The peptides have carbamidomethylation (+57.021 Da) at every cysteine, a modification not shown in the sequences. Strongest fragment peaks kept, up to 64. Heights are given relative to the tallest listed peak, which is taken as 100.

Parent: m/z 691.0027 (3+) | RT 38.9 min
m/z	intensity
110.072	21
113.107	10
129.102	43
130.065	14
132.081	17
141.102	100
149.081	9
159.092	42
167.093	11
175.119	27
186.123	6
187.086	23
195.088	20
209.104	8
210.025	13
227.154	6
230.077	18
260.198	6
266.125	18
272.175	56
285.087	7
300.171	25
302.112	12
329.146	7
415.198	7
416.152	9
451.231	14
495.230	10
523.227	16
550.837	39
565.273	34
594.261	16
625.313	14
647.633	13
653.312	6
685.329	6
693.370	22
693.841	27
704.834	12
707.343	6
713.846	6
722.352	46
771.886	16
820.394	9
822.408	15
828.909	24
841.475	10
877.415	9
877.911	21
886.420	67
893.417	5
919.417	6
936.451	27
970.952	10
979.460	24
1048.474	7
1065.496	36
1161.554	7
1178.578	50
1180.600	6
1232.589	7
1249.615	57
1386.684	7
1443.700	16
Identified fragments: 110.072 = imm(H); 159.092 = imm(W); 167.093 = internal GH-CO; 175.119 = y1; 195.088 = internal GH; 209.104 = internal HA; 230.077 = internal N[Deamidated]N; 266.125 = internal GHA; 272.175 = a2; 300.171 = b2; 302.112 = internal WN[Deamidated]; 329.146 = internal N[Deamidated]NV; 415.198 = b3; 451.231 = y3; 565.273 = y4; 653.312 = y16+++; 685.329 = b6; 693.370 = y5; 693.841 = y11++; 722.352 = y12++; 771.886 = y13++; 820.394 = y14-NH3++; 822.408 = y6; 828.909 = y14++; 877.415 = y15-H2O++; 877.911 = y15-NH3++; 886.420 = y15++; 936.451 = y7; 970.952 = y16-NH3++; 979.460 = y16++; 1048.474 = y8-NH3; 1065.496 = y8; 1161.554 = y9-NH3; 1178.578 = y9; 1386.684 = y11; 1443.700 = y12
Proposed sequence: LWN[Deamidated]NVGHALENEKNFER
Estimated probability: 0.99
Bond coverage: 14 of 16
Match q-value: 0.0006
Taxon: Homo sapiens
Measured neutral mass: 2069.986 Da

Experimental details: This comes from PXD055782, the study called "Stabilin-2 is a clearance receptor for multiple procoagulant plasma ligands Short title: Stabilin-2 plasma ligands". organism=Homo sapiens. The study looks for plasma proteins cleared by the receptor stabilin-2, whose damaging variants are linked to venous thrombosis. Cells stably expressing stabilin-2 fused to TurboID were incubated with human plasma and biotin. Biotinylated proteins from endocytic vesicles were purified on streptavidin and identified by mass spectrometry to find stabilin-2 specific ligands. Sample details: material: cultured cells incubated with human plasma; treatment: human plasma and biotin (TurboID proximity labeling); extract: streptavidin pull-down of biotinylated proteins. The digestion used trypsin. Instrument and fragmentation method: Q Exactive, HCD.